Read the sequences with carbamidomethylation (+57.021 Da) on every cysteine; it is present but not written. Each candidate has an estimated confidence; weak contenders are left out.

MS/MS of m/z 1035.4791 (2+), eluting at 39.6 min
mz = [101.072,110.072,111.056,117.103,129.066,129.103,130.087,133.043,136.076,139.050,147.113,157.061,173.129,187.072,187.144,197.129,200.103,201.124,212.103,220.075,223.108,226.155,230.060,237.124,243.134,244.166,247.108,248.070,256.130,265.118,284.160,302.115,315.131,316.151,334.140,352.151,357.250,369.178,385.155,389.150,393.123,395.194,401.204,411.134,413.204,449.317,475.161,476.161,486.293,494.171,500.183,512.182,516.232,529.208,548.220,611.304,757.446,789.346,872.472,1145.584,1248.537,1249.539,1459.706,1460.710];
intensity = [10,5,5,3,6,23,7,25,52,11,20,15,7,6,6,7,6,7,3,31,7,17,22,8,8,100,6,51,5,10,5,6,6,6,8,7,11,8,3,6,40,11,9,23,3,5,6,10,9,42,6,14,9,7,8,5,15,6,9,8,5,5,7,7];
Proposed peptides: {"CSYTVDAQCIDGTIEIPK": "near certain, 99%"}
Mass error: -0.4 ppm
Explained intensity: 78%
Bond coverage: 11 of 17
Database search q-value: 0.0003
Precursor neutral mass: 2068.944 Da
Order taken from the database: C1-S2, D6-Q8, C9-I10, G12-I14
Marked peaks: 147.113 is y1, 244.166 is y2, 357.250 is y3, 486.293 is y4, 757.446 is y7, 872.472 is y8, 1145.584 is y10, 1459.706 is y13, 248.070 is b2, 411.134 is b3, 512.182 is b4, 129.103 is y1-18, 130.087 is y1-17, 226.155 is y2-18, 230.060 is b2-18, 393.123 is b3-18, 494.171 is b4-18, 133.043 is a1, 220.075 is a2, 173.129 is internal TV-28, 187.072 is internal DA, 200.103 is internal AQ, 201.124 is internal TV, 237.124 is internal YT-28, 243.134 is internal IE, 247.108 is internal YT-18, 265.118 is internal YT, 315.131 is internal DAQ, 316.151 is internal TVD, 334.140 is internal SYT-18, 352.151 is internal SYT, 389.150 is internal CID, 401.204 is internal GTIE, 475.161 is internal DAQC, 101.072 is imm. Q, 136.076 is imm. Y, 1460.710 is y13+i

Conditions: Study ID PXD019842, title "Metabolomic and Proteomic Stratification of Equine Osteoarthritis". Organism: Equus caballus. The sample: material: synovial fluid; extract: native (no depletion). Enzyme: trypsin. The mass spectrometer used for acquisition was Q Exactive.